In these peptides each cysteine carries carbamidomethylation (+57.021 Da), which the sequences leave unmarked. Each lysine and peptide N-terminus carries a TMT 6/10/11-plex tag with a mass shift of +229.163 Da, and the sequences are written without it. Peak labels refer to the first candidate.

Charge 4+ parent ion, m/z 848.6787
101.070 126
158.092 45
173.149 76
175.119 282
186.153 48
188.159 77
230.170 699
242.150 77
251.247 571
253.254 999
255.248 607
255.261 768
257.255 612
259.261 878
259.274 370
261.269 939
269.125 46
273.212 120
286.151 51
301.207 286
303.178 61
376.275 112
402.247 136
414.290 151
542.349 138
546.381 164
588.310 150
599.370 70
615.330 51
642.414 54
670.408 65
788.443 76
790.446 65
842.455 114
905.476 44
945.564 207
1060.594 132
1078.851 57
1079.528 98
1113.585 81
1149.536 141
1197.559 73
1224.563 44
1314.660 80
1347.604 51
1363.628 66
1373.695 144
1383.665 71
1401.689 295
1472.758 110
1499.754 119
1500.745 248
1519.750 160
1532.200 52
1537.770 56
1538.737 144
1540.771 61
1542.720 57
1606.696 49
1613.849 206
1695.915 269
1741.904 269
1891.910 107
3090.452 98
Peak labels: imm(Q) 101.070, y1-NH3 158.092, y1 175.119, whole tag 230.170, a1 273.212, y2-NH3 286.151, b1 301.207, y2 303.178, y3 402.247, b2 414.290, b3 542.349, y5 588.310, b4 599.370, a5 642.414, b5 670.408, b7 842.455, y6 945.564, y7 1060.594, b9 1113.585, b11 1314.660, a12 1373.695, b12 1401.689, a13 1472.758, b13 1500.745, y11 1519.750, b14 1613.849, b15 1741.904
Best match: ALQGAGDRDSNSVLQMSQEDDKGEVQR 0.99
Modified residues: only the fixed ones | Molecular formula: C132[13C]8H233N41[15N]2O52S | Explained intensity: 35% | Cleavages seen: 19 of 26 | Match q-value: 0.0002 | From protein: Golgi apparatus protein 1 (MGAL_10B091160, A0A8B6HJY5) | Location: 1027-1053 | Residues whose order the peaks leave open: G6-D7, R8-D9, S10-N11, S17-D20, G23-E24

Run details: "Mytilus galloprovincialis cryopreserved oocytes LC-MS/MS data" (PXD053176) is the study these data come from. Sample origin: Mytilus galloprovincialis. Recorded for this sample: material: oocytes; multiplexed conditions: seawater control, DMSO 1.5 M, ethylene glycol 1.5 M, each cryoprotectant with flash freezing or monitored slow freezing; fraction: 3. Proteolysis was carried out with trypsin. The mass spectrometer used for acquisition was LTQ Orbitrap Elite.